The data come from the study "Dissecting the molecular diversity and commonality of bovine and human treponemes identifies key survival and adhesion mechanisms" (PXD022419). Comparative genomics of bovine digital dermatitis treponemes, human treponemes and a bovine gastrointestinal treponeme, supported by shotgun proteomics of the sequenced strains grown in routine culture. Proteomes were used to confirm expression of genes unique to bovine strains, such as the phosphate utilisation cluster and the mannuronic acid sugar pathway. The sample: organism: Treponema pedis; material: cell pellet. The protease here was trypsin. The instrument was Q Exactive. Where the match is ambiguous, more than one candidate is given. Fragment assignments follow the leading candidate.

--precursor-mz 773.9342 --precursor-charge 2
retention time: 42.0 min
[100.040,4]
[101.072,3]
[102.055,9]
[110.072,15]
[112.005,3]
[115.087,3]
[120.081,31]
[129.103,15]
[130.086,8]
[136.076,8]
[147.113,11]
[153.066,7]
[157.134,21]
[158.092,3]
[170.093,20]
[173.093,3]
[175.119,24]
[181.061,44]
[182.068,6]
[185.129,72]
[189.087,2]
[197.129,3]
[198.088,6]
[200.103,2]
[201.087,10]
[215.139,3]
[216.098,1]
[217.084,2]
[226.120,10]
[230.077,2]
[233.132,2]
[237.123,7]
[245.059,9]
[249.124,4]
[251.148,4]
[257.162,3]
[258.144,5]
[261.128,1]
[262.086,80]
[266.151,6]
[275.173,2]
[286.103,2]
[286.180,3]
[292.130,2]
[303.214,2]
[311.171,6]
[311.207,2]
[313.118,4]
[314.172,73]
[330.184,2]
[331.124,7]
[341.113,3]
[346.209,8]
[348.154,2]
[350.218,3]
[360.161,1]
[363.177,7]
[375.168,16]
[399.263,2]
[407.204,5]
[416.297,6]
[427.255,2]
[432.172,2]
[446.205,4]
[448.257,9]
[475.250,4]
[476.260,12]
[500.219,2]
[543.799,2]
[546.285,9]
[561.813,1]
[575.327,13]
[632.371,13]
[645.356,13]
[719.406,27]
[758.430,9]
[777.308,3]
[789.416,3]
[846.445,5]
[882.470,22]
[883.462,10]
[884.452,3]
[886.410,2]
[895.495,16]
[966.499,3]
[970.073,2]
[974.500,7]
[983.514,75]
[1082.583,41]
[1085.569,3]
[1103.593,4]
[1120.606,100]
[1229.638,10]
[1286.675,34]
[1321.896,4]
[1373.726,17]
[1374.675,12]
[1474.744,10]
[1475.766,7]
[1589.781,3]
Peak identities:
y1 147.113
y2 275.173
y3 346.209
y4 475.250
y5 546.285
y6 645.356
y7 758.430
y8 895.495
y8(2+) 448.257
y10 1120.606
b2 185.129
b3 314.172
b4 427.255
b7 789.416
y1-H2O 129.103
y1-NH3 130.086
y2-H2O 257.162
y2-NH3 258.144
y10-NH3 1103.593
a2 157.134
a3 286.180
a4 399.263
int. HLV 350.218
int. PQH 363.177
int. IPQH 476.260
int. PQHLV 575.327
Imm-Q 101.072
Imm-E 102.055
Imm-H 110.072
Likeliest peptide: LAEIPQHLVAEAQK - confident, 99%
Mods: none
Molecular formula: C69H115N19O21
Monoisotopic mass: 1545.8515 Da
Error: +1.5 ppm
Explained intensity: 39%
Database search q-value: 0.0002
From protein: Elongation factor G (fusA-2, S6A423)
Likely interfering peptide: NM[+15.9949]IAATNDTSGFVTYSSELKR, 3+, precursor 774.38. Ions: y1 175.119, b2 262.086, y2 303.214, b3 375.168, y3 416.297, b4 446.205, y5 632.371, y6 719.406, y7 882.470, y8 983.514, y9 1082.583, y11 1286.675, y13 1474.744, y14 1589.781